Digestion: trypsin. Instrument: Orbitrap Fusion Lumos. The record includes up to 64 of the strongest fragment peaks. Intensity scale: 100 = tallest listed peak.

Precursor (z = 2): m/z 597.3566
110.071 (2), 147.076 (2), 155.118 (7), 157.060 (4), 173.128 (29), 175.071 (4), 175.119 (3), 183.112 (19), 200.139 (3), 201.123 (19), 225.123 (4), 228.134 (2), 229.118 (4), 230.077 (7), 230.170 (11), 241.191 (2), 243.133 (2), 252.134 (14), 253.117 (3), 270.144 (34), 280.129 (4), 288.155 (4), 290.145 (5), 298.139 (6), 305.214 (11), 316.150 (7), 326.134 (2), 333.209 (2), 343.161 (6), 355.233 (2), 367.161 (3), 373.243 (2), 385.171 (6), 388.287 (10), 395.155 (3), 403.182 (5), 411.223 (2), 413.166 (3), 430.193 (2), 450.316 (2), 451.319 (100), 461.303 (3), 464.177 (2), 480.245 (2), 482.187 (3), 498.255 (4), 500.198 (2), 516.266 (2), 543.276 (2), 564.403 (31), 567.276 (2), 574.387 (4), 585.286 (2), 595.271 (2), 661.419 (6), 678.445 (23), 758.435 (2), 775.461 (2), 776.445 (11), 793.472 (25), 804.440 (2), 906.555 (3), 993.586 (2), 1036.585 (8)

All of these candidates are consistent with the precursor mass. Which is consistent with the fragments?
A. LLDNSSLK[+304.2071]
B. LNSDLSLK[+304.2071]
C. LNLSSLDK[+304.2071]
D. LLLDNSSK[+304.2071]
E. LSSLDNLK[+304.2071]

Select E (LSSLDNLK[+304.2071]). The b and y ions that match come to 3 for A, 5 for B, 2 for C, 1 for D and 9 for E.

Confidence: 0.99
Fragment matches: {"y1+": 451.319, "b3-H2O+": 270.144, "y2+": 564.403, "a2+": 173.128, "y4+": 793.472, "y3+": 678.445, "b2-H2O+": 183.112, "b2+": 201.123, "y4-NH3+": 776.445, "whole tag": 305.214, "internal SLD": 316.150, "internal DN": 230.077, "internal SLD-H2O": 298.139, "internal LDN": 343.161, "y3-NH3+": 661.419, "internal SSLD": 403.182, "internal LD": 229.118, "b3+": 288.155, "internal SS-H2O": 157.060, "internal SS": 175.071, "b5-H2O+": 498.255, "y5+": 906.555, "internal NL-CO": 200.139, "b5+": 516.266, "y4-H2O+": 775.461, "y6+": 993.586, "internal SLDN": 430.193, "internal SS-CO": 147.076, "internal NL": 228.134}